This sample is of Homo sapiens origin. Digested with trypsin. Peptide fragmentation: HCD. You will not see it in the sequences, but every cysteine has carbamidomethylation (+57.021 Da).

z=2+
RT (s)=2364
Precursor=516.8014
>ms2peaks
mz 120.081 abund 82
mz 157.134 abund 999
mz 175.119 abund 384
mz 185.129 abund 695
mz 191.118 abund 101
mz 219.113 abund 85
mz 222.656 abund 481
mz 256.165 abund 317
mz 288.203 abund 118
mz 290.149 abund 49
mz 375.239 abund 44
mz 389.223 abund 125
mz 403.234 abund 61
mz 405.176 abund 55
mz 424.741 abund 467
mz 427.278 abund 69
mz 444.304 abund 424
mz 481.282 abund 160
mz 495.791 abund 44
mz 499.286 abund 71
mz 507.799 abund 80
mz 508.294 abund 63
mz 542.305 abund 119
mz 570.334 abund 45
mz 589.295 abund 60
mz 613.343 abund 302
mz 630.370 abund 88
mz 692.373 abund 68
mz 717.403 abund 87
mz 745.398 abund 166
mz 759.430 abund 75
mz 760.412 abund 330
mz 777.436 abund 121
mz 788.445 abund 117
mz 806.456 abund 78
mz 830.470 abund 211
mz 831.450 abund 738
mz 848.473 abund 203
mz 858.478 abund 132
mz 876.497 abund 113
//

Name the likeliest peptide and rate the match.
AIAFADRLR, 99%

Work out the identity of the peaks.
175.119 -> y1, 288.203 -> y2, 444.304 -> y3, 630.370 -> y5, 777.436 -> y6, 389.223 -> y6²⁺, 848.473 -> y7, 424.741 -> y7²⁺, 481.282 -> y8²⁺, 185.129 -> b2, 256.165 -> b3, 403.234 -> b4, 589.295 -> b6, 745.398 -> b7, 858.478 -> b8, 427.278 -> y3-NH3, 542.305 -> y4-NH3, 613.343 -> y5-NH3, 759.430 -> y6-H2O, 760.412 -> y6-NH3, 830.470 -> y7-H2O, 831.450 -> y7-NH3, 157.134 -> a2, 375.239 -> a4, 717.403 -> a7, 507.799 -> parent-H2O²⁺, 191.118 -> AF-CO internal, 219.113 -> AF internal, 290.149 -> AFA internal, 405.176 -> AFAD internal, 120.081 -> imm(F)

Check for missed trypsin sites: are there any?
Total missed: 1 (after R7).